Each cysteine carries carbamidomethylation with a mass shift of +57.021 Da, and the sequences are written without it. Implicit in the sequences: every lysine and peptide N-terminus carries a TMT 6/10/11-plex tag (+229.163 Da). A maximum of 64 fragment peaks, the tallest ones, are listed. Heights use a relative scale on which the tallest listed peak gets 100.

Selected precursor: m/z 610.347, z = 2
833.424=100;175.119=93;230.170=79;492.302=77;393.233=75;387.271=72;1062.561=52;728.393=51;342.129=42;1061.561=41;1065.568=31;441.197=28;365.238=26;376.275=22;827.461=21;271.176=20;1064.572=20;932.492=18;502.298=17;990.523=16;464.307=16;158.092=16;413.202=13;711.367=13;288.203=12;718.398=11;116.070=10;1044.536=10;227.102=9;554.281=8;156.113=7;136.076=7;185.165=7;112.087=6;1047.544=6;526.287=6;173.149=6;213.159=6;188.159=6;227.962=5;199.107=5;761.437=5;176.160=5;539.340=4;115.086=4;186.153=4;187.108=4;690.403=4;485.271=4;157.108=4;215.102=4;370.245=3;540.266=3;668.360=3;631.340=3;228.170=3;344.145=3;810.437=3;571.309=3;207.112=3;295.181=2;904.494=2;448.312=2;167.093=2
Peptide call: YVPEDVLR - confident, 99%
Elemental formula: C53[13C]4H91N12[15N]O16 | Monoisotopic mass: 1218.6811 Da | Matched intensity: 75% | Bonds covered: 7 of 7 | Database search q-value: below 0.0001 | Protein's organism: Drosophila melanogaster | Order not shown by the fragments: none
Matched peaks:
| m/z | ion |
|---|---|
| 175.12 | y1 |
| 288.20 | y2 |
| 387.27 | y3 |
| 502.30 | y4 |
| 631.34 | y5 |
| 728.39 | y6 |
| 827.46 | y7 |
| 393.23 | b1 |
| 492.30 | b2 |
| 718.40 | b4 |
| 833.42 | b5 |
| 932.49 | b6 |
| 157.11 | y1-H2O |
| 158.09 | y1-NH3 |
| 271.18 | y2-NH3 |
| 370.25 | y3-NH3 |
| 485.27 | y4-NH3 |
| 711.37 | y6-NH3 |
| 810.44 | y7-NH3 |
| 365.24 | a1 |
| 464.31 | a2 |
| 690.40 | a4 |
| 904.49 | a6 |
| 185.17 | int(VL-CO) |
| 187.11 | int(DV-CO) |
| 199.11 | int(PE-CO) |
| 213.16 | int(VL) |
| 215.10 | int(DV) |
| 227.10 | int(PE) |
| 342.13 | int(PED) |
| 344.15 | int(EDV) |
| 441.20 | int(VPED) |
| 554.28 | int(PEDVL) |
| 112.09 | immonium R-NH3 |
| 136.08 | immonium Y |
| 230.17 | whole tag |

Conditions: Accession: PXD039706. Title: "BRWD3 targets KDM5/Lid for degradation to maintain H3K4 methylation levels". The biological source of the sample is Drosophila melanogaster. Sample details: material: embryos; time: 18-24 h after egg laying; extract: anti-HA immunoprecipitation; mixed conditions: BRWD3-HA IP and Oregon-R control IP, 3 replicates each. Proteolytic enzyme: trypsin. Run on Orbitrap Fusion, fragmented with HCD.